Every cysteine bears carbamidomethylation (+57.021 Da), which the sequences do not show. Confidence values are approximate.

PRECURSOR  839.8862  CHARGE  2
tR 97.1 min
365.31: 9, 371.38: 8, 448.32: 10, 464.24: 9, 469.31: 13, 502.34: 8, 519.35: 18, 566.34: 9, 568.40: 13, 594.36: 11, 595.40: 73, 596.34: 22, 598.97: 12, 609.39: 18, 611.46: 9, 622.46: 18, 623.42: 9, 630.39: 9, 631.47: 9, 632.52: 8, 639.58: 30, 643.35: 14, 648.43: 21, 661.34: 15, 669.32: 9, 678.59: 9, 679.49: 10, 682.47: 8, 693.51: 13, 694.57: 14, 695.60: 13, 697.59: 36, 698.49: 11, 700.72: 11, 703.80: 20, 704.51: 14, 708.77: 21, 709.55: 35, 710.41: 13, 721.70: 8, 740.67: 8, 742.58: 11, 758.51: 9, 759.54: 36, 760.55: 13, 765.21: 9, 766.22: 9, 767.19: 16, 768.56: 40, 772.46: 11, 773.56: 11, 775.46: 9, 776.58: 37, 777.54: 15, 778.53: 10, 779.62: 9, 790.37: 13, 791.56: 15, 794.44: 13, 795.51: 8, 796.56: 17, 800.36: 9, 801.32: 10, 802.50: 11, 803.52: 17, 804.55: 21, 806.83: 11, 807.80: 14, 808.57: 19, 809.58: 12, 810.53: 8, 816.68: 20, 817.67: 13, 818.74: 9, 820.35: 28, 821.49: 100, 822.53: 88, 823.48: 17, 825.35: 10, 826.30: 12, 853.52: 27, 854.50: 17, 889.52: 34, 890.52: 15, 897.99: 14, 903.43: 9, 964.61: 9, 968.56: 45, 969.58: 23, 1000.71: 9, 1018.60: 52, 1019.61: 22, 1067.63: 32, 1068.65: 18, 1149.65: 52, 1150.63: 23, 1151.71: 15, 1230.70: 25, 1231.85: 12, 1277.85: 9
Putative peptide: [Formyl]-DEEKMELQEMQLK [45%]; alternatively [Formyl]-DEEKMEIQEMQLK [45%]; alternatively other [10%]
Precursor neutral mass: 1677.758 Da
Peak identities for the first candidate: 371.38: y3-17; 502.34: a4 or y4-17; 519.35: y4; 630.39: y5-18 or y10-18^2; 639.58: y10^2; 643.35: b5-18; 648.43: y5; 661.34: b5; 768.56: y12^2; 776.58: y6; 777.54: y6 isotope; 790.37: b6; 889.52: y7; 890.52: y7 isotope; 903.43: b7; 1018.60: y8; 1019.61: y8 isotope; 1149.65: y9; 1150.63: y9 isotope; 1277.85: y10

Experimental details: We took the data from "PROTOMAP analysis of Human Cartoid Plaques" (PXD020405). The sample is from Homo sapiens. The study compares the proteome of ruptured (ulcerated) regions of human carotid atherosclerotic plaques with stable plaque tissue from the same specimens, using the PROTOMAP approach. The sample: material: carotid atherosclerotic plaque tissue; clinical group: carotid atherosclerosis; method: SDS-PAGE in-gel tryptic digest, label-free LC-MS/MS; fraction: gel band 14. Proteins were digested with trypsin. Peptide fragmentation: CID. MS2 resolution: low (0.5 m/z tolerance).